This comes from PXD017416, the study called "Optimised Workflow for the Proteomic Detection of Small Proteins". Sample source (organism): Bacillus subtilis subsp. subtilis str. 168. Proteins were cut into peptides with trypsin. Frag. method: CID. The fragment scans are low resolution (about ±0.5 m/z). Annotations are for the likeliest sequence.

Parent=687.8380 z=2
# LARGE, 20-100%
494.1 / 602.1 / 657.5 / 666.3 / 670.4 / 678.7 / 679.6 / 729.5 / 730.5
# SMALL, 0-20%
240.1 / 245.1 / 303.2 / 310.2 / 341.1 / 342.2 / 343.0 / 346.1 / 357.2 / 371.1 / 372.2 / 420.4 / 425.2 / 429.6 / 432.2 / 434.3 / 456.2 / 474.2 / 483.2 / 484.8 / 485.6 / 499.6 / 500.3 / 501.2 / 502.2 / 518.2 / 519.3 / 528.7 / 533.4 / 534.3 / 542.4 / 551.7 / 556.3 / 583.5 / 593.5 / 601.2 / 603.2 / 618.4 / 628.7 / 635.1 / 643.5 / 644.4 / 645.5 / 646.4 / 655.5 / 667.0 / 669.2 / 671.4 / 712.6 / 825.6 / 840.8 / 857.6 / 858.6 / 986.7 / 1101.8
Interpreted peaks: 303.2 [y2 +RK], 434.3 [y3 +M], 533.4 [y4 +V], 729.5 [y6 +PV], 857.6 [y7 +Q], 986.7 [y8 +E], 494.1 [y8^2], 602.1 [y10^2 +TD], 518.2 [b4], 712.6 [y6-NH3], 484.8 [y8-H2O^2], 371.1 [b3-H2O], 500.3 [b4-H2O], 678.7 [precursor-H2O^2], 534.3 [y4+i], 730.5 [y6+i], 858.6 [y7+i]
Rank 1: (+43.01)-ETDEQPVVMRK, 85%
Modifications: carbamylation on the N-terminus
Mass error: +0.4 ppm
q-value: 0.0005
Precursor neutral mass: 1373.661 Da
Order not shown by the fragments: T2-D3, P6-V7, R10-K11